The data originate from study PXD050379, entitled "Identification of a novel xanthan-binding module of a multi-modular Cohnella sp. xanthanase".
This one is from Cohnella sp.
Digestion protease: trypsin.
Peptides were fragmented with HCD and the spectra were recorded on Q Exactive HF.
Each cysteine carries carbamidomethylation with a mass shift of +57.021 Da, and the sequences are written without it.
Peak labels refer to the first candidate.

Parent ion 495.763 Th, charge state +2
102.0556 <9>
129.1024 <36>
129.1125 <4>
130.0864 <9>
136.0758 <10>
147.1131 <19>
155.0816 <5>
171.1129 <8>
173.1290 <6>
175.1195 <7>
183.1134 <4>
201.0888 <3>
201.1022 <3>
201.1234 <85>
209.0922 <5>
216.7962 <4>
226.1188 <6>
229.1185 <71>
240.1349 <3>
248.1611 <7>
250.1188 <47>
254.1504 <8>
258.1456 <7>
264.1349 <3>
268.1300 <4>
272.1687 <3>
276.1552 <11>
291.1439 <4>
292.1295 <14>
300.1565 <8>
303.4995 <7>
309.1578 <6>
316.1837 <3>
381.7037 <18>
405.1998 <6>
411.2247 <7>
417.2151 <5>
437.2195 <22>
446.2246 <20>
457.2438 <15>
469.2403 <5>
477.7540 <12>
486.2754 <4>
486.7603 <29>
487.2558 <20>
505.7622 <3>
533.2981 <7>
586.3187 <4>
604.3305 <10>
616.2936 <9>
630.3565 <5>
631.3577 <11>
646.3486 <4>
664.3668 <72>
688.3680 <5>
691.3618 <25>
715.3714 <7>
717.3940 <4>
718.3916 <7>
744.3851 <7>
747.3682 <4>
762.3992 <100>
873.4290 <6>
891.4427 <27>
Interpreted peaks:
147.1131	y1
276.1552	y2
405.1998	y3
533.2981	y4
604.3305	y5
691.3618	y6
762.3992	y7
381.7037	y7++
891.4427	y8
446.2246	y8++
229.1185	b2
300.1565	b3
586.3187	b6
129.1024	y1-H2O
130.0864	y1-NH3
258.1456	y2-H2O
744.3851	y7-H2O
873.4290	y8-H2O
437.2195	y8-H2O++
201.1234	a2
201.0888	int(EA)
102.0556	imm E
Candidates, best first:
  VEASAKEEK, high
Modified residues: none | Molecular formula: C41H71N11O17 | Share of listed intensity explained: 56% | Protein match: Co-chaperonin GroES (groES, A0ABT6TBL6) | Neutral mass: 989.511 Da